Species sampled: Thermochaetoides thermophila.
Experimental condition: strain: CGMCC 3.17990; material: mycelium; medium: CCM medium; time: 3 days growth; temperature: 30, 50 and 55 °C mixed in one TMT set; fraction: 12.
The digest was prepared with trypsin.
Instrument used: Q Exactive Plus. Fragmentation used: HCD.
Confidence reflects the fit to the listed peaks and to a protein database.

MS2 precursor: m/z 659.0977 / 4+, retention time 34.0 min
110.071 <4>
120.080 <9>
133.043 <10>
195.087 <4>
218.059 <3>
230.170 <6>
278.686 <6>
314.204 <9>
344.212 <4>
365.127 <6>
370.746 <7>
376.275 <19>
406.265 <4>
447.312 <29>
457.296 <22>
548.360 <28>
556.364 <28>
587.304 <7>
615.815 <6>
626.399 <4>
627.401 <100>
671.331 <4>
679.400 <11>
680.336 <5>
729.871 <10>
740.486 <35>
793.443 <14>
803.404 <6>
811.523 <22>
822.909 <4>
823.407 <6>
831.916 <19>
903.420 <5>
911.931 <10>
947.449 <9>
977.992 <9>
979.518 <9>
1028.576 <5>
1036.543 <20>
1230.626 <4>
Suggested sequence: (tmt)-NIVAIAC(cam)GFVEGHGWNMTAK(tmt) - confident, 99%
Formula: C112[13C]8H187N29[15N]2O31S2
Calculated mass: 2632.3660 Da
Error: -1.6 ppm
Neutral mass: 2632.362 Da
Assigned peaks:
110.071 <4> immonium H
120.080 <9> immonium F
133.043 <10> immonium C(cam)
195.087 <4> internal GH
218.059 <3> internal C(cam)G
230.170 <6> whole tag
278.686 <6> ?
314.204 <9> ?
344.212 <4> b1
365.127 <6> internal C(cam)GF
370.746 <7> ?
376.275 <19> y1
406.265 <4> ?
447.312 <29> y2
457.296 <22> b2
548.360 <28> y3
556.364 <28> b3
587.304 <7> y8^2+
615.815 <6> y9^2+
626.399 <4> ?
627.401 <100> b4
671.331 <4> y10-18^2+
679.400 <11> y4
680.336 <5> y10^2+
729.871 <10> y11^2+
740.486 <35> b5
793.443 <14> y5
803.404 <6> y12^2+
811.523 <22> b6
822.909 <4> y13-18^2+
823.407 <6> y13-17^2+
831.916 <19> y13^2+
903.420 <5> y14-17^2+
911.931 <10> y14^2+
947.449 <9> y15^2+
977.992 <9> b16^2+
979.518 <9> y6
1028.576 <5> b8
1036.543 <20> y7
1230.626 <4> y9